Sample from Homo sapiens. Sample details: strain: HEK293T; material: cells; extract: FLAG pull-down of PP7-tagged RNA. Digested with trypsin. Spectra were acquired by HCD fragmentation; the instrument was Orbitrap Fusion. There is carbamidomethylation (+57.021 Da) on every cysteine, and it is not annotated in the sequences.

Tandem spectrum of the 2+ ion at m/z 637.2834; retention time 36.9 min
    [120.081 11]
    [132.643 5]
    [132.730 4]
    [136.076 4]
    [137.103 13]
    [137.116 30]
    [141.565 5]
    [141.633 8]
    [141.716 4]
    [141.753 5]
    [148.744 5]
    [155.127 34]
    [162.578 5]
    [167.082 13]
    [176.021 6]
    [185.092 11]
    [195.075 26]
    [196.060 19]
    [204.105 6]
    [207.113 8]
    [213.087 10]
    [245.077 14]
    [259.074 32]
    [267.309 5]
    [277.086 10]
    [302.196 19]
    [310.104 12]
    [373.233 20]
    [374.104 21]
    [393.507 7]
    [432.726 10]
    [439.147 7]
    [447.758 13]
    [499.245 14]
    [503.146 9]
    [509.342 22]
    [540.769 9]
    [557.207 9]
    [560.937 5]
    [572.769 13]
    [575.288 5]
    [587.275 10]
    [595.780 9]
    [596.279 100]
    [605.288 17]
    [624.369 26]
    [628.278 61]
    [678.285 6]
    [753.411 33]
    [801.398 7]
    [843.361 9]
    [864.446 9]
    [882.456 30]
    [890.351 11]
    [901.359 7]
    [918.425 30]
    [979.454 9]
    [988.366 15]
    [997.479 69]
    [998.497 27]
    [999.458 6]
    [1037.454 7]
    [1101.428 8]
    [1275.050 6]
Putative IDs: {"EM[+15.9949]DEEDK[+8.0142]AFK[+8.0142]": "99%"}
Formula: C40[13C]12H80N8[15N]4O22S | Mass error: +0.6 ppm | Bond coverage: 8 of 9 | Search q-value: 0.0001 | From protein: Translation machinery-associated protein 7 (TMA7, Q9Y2S6) | Species: Homo sapiens | Observed mass: 1272.552 Da | Order not shown by the fragments: E1-M2
What each peak is:
    [120.081 11] [immonium F]
    [132.643 5] [unknown]
    [132.730 4] [unknown]
    [136.076 4] [unknown]
    [137.103 13] [unknown]
    [137.116 30] [y1-H2O]
    [141.565 5] [unknown]
    [141.633 8] [unknown]
    [141.716 4] [unknown]
    [141.753 5] [unknown]
    [148.744 5] [unknown]
    [155.127 34] [y1]
    [162.578 5] [unknown]
    [167.082 13] [unknown]
    [176.021 6] [unknown]
    [185.092 11] [unknown]
    [195.075 26] [unknown]
    [196.060 19] [unknown]
    [204.105 6] [unknown]
    [207.113 8] [unknown]
    [213.087 10] [b2-CH4SO]
    [245.077 14] [internal DE]
    [259.074 32] [b2-H2O]
    [267.309 5] [unknown]
    [277.086 10] [b2]
    [302.196 19] [y2]
    [310.104 12] [unknown]
    [373.233 20] [y3]
    [374.104 21] [b3-H2O]
    [393.507 7] [unknown]
    [432.726 10] [y7-H2O^2+]
    [439.147 7] [unknown]
    [447.758 13] [unknown]
    [499.245 14] [y8^2+]
    [503.146 9] [b4-H2O]
    [509.342 22] [y4]
    [540.769 9] [unknown]
    [557.207 9] [unknown]
    [560.937 5] [unknown]
    [572.769 13] [unknown]
    [575.288 5] [unknown]
    [587.275 10] [unknown]
    [595.780 9] [unknown]
    [596.279 100] [unknown]
    [605.288 17] [prec-CH4SO^2+]
    [624.369 26] [y5]
    [628.278 61] [prec-H2O^2+]
    [678.285 6] [unknown]
    [753.411 33] [y6]
    [801.398 7] [unknown]
    [843.361 9] [unknown]
    [864.446 9] [y7-H2O]
    [882.456 30] [y7]
    [890.351 11] [unknown]
    [901.359 7] [unknown]
    [918.425 30] [unknown]
    [979.454 9] [unknown]
    [988.366 15] [unknown]
    [997.479 69] [y8]
    [998.497 27] [unknown]
    [999.458 6] [unknown]
    [1037.454 7] [unknown]
    [1101.428 8] [b9-H2O]
    [1275.050 6] [unknown]